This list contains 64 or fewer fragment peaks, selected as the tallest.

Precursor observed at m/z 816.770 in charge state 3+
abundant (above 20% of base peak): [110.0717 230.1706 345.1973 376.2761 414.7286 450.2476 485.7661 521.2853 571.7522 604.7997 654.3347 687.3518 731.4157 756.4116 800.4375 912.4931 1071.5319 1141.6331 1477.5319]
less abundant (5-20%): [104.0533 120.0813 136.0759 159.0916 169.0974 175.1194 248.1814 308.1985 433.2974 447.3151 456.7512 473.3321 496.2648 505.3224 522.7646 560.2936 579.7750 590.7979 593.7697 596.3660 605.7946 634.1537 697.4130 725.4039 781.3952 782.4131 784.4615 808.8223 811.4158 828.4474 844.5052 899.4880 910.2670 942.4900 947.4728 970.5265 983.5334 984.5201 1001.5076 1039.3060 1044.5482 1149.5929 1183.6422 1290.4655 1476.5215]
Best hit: (+229.16)-N(+0.98)GSAPVWEHVPAELPEEK(+229.16) (confidence 99%)
Modifications: a TMT 6/10/11-plex tag on the N-terminus, deamidation on N1 and a TMT 6/10/11-plex tag on K18
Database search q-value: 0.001
Order taken from the database: G2-A4, P5-V6, P11-E13, P15-E16
Identified fragments: 110.0717 -> immonium H; 159.0916 -> immonium W; 230.1706 -> tag ion; 345.1973 -> b1; 376.2761 -> y1; 505.3224 -> y2; 560.2936 -> b4; 604.7997 -> b9^2; 654.3347 -> b10^2; 731.4157 -> y4; 756.4116 -> b6; 844.5052 -> y5; 942.4900 -> b7; 1071.5319 -> b8; 1141.6331 -> y8

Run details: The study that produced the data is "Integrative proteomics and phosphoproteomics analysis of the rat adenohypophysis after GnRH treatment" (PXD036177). Source species: Rattus norvegicus. Experimental condition: material: adenohypophysis; multiplexed conditions: negative control and GnRH (gonadorelin) treated. For digestion, trypsin was used. Instrument: Q Exactive HF (fragmentation by HCD).